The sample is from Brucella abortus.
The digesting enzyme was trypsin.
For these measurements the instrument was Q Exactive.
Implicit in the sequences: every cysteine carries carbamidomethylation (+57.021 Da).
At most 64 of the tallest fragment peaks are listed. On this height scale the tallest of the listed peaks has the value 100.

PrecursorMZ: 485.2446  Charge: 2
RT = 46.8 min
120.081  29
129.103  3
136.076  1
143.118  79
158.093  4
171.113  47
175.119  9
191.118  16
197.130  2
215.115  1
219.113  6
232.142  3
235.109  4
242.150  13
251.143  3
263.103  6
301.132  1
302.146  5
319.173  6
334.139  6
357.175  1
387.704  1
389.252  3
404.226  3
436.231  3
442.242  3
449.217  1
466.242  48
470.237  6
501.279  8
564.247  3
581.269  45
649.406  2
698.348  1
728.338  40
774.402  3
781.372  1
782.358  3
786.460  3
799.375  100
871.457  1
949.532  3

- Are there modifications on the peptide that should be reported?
  No modification to report.

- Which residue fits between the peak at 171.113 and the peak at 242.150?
  The distance between the peaks is 71.037, which fits the residue mass of alanine (A), 71.037.

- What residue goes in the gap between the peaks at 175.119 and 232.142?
  The peaks are 57.023 apart, matching glycine (G) with residue mass 57.021.

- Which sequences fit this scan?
  AVAFDFSGR - 99%

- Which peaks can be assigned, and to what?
  175.119: y1, 232.142: y2, 319.173: y3, 466.242: y4, 581.269: y5, 728.338: y6, 799.375: y7, 171.113: b2, 242.150: b3, 158.093: y1-NH3, 215.115: y2-NH3, 302.146: y3-NH3, 449.217: y4-NH3, 564.247: y5-NH3, 781.372: y7-H2O, 143.118: a2, 191.118: internal AF-CO, 219.113: internal AF, 235.109: internal FS, 263.103: internal FD, 334.139: internal AFD, 120.081: imm(F)

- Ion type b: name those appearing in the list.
  b2 and b3.

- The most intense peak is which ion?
  The peak at m/z 799.375 is the ion y7, which here means the last 7 residues (AFDFSGR), charge 1+.